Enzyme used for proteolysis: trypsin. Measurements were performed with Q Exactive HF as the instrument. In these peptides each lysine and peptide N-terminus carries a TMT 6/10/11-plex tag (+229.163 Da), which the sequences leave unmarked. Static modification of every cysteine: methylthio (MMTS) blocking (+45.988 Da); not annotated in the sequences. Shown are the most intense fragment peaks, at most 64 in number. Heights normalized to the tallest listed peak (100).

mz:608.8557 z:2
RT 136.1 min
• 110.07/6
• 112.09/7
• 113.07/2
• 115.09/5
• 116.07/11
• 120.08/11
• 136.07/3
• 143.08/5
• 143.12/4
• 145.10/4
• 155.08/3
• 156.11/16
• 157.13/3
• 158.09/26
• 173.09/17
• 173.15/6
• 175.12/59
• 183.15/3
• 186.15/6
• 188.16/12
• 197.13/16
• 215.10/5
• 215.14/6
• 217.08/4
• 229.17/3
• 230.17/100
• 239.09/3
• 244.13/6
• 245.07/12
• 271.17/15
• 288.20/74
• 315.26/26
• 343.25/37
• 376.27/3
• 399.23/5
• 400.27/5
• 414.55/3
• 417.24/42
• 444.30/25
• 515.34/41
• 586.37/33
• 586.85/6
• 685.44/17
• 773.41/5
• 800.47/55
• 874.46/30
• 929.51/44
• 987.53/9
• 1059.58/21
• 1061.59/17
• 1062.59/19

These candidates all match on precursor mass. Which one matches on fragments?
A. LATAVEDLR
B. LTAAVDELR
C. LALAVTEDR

B, namely LTAAVDELR. In terms of matched b and y ions, the counts are 8 for A, 12 for B and 3 for C.

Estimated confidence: 0.99
Matched peaks: 175.12 = y(1); 288.20 = y(2); 417.24 = y(3); 773.41 = y(7); 874.46 = y(8); 343.25 = b(1); 444.30 = b(2); 515.34 = b(3); 586.37 = b(4); 685.44 = b(5); 800.47 = b(6); 929.51 = b(7); 158.09 = y(1)-NH3; 271.17 = y(2)-NH3; 399.23 = y(3)-H2O; 315.26 = a(1); 115.09 = int. AA-CO; 143.08 = int. AA; 145.10 = int. TA-CO; 155.08 = int. TA-H2O; 173.09 = int. TA; 215.10 = int. VD; 217.08 = int. DE-CO; 244.13 = int. TAA; 245.07 = int. DE; 112.09 = immonium R-NH3; 230.17 = whole tag